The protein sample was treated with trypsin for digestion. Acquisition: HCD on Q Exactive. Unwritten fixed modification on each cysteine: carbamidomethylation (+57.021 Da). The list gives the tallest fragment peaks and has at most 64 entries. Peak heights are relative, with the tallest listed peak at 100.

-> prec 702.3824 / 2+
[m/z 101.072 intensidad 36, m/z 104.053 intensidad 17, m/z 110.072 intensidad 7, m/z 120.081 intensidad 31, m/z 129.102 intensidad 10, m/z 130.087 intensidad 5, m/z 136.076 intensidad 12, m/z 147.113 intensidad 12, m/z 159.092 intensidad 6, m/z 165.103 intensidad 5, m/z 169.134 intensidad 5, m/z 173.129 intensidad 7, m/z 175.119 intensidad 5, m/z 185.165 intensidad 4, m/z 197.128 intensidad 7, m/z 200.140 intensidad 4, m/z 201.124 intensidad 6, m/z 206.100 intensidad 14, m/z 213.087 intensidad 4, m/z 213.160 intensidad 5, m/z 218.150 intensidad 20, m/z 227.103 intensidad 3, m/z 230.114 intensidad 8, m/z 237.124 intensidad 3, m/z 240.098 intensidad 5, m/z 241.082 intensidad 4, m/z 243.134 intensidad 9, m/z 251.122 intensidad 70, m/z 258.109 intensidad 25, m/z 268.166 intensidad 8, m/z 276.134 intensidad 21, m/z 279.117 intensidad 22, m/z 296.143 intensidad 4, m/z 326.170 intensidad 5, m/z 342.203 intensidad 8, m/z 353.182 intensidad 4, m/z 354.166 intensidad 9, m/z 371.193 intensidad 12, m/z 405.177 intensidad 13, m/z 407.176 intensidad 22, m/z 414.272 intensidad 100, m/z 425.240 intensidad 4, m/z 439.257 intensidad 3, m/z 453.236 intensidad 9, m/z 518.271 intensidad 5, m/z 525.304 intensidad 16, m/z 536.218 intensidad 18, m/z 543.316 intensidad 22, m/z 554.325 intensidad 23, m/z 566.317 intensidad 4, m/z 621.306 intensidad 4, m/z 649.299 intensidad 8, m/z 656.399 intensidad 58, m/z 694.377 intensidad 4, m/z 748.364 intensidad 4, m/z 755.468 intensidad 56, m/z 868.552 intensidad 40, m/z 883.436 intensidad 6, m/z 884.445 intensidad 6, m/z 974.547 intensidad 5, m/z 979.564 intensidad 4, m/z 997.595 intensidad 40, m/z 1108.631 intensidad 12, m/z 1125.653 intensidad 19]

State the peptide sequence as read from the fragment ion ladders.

The 2+ precursor ion, m/z 702.3824, has neutral mass 1402.750 Da.

With water plus a proton (19.018) as the starting point, the y ladder from the C-terminus reads:
y1 147.113: +128.095 = K
y2 218.150: +71.037 = A
y4 414.272: +196.122 = a mass that would fit P + V
y5 543.316: +129.044 = E
y6 656.399: +113.083 = L/I
y7 755.468: +99.069 = V
y8 868.552: +113.084 = L/I
y9 997.595: +129.043 = E
y10 1125.653: +128.058 = Q
Whole peptide (MH+) minus the last y ion: 278.10 = a mass that would fit D + Y, or F + M

b ladder, starting at 1.007 for a proton, read from the N-terminus:
b2 279.117: +278.110 = a mass that would fit D + Y, or F + M
b3 407.176: +128.059 = Q
b4 536.218: +129.042 = E
b5 649.299: +113.081 = L/I
b6 748.364: +99.065 = V

That gives [278.110]QELVLE[196.122]AK; these steps do not settle the rest. L is written for L/I.

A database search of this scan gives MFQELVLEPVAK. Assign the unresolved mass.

MF accounts for the 278.110 gap (calc. 278.109).
PV accounts for the 196.122 gap (calc. 196.121).
Its calculated mass is 1402.753 Da, and the precursor gives 1402.750.

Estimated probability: 99%
Annotation: 101.072 immonium Q; 104.053 immonium M; 120.081 immonium F; 129.102 y1-H2O; 130.087 y1-NH3; 147.113 y1; 169.134 int. PV-CO; 185.165 int. LV-CO; 197.128 int. PV; 200.140 y2-H2O; 201.124 y2-NH3; 213.160 int. LV; 218.150 y2; 227.103 int. EP; 230.114 int. QE-CO; 240.098 int. QE-H2O; 243.134 int. EL; 251.122 a2; 258.109 int. QE; 268.166 int. PVA; 276.134 int. FQ; 279.117 b2; 326.170 int. EPV; 342.203 int. ELV; 353.182 int. QEL-H2O; 371.193 int. QEL; 405.177 int. FQE; 407.176 b3; 414.272 y4; 439.257 int. VLEP; 525.304 y5-H2O; 536.218 b4; 543.316 y5; 554.325 y10-H2O++; 621.306 a5; 649.299 b5; 656.399 y6; 748.364 b6; 755.468 y7; 868.552 y8; 997.595 y9; 1108.631 y10-NH3; 1125.653 y10